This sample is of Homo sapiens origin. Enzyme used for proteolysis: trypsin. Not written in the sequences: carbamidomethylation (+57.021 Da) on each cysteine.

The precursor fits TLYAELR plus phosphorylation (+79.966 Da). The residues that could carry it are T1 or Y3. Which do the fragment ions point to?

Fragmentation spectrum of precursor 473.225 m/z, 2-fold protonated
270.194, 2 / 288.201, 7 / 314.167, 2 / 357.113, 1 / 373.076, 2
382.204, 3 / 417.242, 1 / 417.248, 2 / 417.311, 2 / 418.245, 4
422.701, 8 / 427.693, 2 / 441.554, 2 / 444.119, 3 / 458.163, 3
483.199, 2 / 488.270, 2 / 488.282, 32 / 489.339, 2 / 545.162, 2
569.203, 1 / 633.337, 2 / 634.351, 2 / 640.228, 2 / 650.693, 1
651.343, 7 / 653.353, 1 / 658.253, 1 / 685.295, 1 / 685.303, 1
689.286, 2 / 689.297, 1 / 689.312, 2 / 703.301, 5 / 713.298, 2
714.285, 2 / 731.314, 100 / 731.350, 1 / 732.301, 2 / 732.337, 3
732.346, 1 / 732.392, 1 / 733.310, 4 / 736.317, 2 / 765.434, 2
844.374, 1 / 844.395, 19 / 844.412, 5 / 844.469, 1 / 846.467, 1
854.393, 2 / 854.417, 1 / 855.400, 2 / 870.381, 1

The modification is located at Y3, i.e. TLY[Phospho]AELR. Evidence: y6^2+ at 422.701, y5 at 731.314 and y6 at 844.395. Fits Y3. Does not fit T1.

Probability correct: 99%
Peak identities: 731.314 y5, 488.282 y4, 844.395 y6, 422.701 y6^2+, 288.201 y2, 444.119 int(Y[Phospho]AE), 458.163 b3, 417.248 y3, 714.285 y5-NH3, 640.228 b5-H2O, 270.194 y2-H2O, 713.298 y5-H2O, 658.253 b5